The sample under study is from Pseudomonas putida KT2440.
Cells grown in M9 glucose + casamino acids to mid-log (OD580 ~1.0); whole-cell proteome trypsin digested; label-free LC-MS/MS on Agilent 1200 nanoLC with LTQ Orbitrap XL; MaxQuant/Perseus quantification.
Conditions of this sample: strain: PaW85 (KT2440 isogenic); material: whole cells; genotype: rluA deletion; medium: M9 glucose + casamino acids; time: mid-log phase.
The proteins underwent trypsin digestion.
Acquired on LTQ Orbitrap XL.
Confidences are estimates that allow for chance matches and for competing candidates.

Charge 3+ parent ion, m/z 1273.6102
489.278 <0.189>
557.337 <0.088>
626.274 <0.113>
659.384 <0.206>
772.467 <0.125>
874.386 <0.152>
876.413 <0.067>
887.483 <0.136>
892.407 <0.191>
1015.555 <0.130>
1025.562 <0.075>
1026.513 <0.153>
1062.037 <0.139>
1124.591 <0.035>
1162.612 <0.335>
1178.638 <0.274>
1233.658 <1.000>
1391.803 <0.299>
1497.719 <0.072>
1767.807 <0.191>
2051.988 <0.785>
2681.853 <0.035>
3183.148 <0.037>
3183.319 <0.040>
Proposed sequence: EDQKIDYPFDFVQAAPYDTENVAFQDLGLGTGVR
How sure: 90%
PTMs: none
Chemical formula: C172H252N42O57
Share of listed intensity explained: 80%
From protein: Amino acid ABC transporter, periplasmic amino acid-binding protein (PP_0657, Q88Q41)
Protein positions: 167-200
Organism: Pseudomonas putida
Order taken from the database: E1-Y7, P8-D10, F11-V12, Q13-A14, P16-V22, G28-L29, G30-R34
Fragment ions: [(1233.66, "y12"), (2051.99, "y19"), (1162.61, "y11"), (659.38, "y7"), (1767.81, "b15"), (892.41, "b7"), (489.28, "y5"), (1026.51, "y19 2+"), (874.39, "b7-H2O"), (1062.04, "y20 2+"), (887.48, "y9"), (1015.56, "y10"), (772.47, "y8"), (626.27, "b10 2+"), (1497.72, "b12")]